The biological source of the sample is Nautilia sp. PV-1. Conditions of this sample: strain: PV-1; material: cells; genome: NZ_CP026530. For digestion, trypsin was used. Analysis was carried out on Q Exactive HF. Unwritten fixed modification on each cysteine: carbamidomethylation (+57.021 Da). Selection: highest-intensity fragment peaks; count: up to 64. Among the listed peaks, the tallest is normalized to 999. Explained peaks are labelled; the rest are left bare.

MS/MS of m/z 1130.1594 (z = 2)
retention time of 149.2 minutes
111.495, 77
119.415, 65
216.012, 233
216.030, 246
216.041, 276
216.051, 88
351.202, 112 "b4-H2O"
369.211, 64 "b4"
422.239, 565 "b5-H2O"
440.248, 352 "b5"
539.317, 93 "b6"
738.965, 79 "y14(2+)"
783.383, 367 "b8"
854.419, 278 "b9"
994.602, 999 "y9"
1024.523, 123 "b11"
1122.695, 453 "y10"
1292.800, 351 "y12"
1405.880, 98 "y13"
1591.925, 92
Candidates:
* [Delta:H(2)C(2)]-AGITAVEDALGIKPPLNALLTR (0.40)